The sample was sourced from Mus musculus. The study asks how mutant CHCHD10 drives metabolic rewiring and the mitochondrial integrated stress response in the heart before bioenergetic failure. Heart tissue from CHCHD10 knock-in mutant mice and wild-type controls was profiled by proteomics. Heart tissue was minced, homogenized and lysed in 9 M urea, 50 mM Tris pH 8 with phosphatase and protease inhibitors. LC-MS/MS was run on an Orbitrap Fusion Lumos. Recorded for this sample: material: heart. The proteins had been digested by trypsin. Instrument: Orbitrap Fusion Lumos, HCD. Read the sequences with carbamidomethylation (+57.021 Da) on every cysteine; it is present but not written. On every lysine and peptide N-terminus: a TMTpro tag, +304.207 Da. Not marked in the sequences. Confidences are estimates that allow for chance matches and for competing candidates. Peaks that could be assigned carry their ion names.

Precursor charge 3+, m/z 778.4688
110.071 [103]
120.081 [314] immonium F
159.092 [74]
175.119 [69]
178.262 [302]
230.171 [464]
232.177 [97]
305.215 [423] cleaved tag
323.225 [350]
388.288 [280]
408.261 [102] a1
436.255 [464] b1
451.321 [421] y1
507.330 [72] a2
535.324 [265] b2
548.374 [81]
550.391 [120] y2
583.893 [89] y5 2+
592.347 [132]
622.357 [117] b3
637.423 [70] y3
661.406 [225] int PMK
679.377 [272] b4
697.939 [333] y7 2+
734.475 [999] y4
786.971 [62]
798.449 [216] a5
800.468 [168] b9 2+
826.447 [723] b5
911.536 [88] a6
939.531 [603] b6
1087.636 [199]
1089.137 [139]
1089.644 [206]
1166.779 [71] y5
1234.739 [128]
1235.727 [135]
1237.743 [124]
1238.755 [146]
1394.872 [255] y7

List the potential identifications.
MVSGFIPMKPSVK
Match confidence: firm

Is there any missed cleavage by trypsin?
No site was missed.

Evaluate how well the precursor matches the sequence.
The calculated m/z equals 778.4684; accordingly, the error equals +0.6 ppm.